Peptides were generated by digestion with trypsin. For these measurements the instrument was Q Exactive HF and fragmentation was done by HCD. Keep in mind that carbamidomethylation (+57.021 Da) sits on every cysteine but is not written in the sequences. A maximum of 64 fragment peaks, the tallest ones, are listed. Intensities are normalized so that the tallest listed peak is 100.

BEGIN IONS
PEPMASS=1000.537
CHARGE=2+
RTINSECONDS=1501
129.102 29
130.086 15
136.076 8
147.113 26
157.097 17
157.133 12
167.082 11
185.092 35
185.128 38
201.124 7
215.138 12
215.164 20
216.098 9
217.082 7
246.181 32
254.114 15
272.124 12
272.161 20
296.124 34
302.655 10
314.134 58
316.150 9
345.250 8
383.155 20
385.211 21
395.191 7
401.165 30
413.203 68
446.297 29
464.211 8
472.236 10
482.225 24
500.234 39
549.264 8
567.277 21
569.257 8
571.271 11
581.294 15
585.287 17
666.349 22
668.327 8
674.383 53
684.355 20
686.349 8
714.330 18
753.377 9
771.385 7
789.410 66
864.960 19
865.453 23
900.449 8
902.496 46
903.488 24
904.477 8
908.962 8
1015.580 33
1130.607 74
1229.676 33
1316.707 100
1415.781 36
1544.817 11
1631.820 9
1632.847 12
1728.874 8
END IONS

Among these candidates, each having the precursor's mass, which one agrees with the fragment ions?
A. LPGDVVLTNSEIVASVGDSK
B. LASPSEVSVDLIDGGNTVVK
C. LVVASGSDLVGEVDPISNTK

Choice B, LASPSEVSVDLIDGGNTVVK. Matched b and y ions by option: 1 for A, 19 for B and 1 for C.

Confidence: firm
Ion assignments:
ion	m/z
y13	1316.71
y11	1130.61
PSEV internal	413.20
y8	789.41
PSE internal	314.13
y7	674.38
y9	902.50
PSEVS internal	500.23
b2	185.13
y14	1415.78
SP internal	185.09
PSE-H2O internal	296.12
y10	1015.58
y12	1229.68
y2	246.18
SPSE internal	401.17
y1-H2O	129.10
y4	446.30
y1	147.11
b7-H2O	666.35
b6-H2O	567.28
b7	684.36
b3	272.16
y17^2+	864.96
SP-CO internal	157.10
b6	585.29
y1-NH3	130.09
SPS-H2O internal	254.11
a2	157.13
SPS internal	272.12
SP-H2O internal	167.08
y15	1544.82
NT internal	216.10
SEV internal	316.15
b8-H2O	753.38
y3	345.25
SE internal	217.08
b8	771.39
TV internal	201.12